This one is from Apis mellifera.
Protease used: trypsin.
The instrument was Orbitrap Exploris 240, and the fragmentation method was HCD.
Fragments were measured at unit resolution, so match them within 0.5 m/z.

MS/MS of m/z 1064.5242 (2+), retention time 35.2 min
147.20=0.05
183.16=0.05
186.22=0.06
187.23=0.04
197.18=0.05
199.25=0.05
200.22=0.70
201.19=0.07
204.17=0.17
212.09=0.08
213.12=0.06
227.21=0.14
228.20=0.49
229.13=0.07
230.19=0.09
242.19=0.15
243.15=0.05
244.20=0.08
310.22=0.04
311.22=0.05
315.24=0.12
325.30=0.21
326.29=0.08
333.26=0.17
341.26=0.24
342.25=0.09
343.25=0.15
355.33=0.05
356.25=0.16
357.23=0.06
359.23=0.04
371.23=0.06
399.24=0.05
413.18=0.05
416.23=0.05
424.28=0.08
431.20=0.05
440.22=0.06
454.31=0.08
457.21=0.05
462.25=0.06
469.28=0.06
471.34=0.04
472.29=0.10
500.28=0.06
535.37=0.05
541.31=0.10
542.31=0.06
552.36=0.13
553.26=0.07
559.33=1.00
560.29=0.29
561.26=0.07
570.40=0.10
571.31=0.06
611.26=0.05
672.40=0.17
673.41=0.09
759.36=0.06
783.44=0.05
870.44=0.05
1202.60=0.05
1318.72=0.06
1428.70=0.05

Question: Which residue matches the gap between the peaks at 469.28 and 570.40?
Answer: They sit 101.12 apart, and that matches threonine (T) (residue mass 101.05).

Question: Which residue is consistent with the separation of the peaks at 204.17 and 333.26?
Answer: The observed gap, 129.09, agrees with the residue mass of glutamate (E), 129.04.

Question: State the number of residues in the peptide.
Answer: Length: 19 residues.

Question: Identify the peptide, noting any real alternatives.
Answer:
- NIIQTIQDGDTEQLPEEGK: very strong

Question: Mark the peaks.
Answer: 147.20 (y1), 204.17 (y2), 333.26 (y3), 462.25 (y4), 559.33 (y5), 672.40 (y6), 1202.60 (y11), 228.20 (b2), 341.26 (b3), 469.28 (b4), 570.40 (b5), 186.22 (y2-H2O), 315.24 (y3-H2O), 541.31 (y5-H2O), 552.36 (b5-H2O), 200.22 (a2), 560.29 (y5 isotope), 673.41 (y6 isotope)

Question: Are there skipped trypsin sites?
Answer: No missed sites.

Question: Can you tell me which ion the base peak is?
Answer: You are looking at y5 at m/z 559.33, which corresponds to the last 5 residues (PEEGK), charge 1+.

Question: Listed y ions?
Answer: y1, y2, y3, y4, y5, y6 and y11.

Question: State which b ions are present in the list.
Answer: b2, b3, b4 and b5.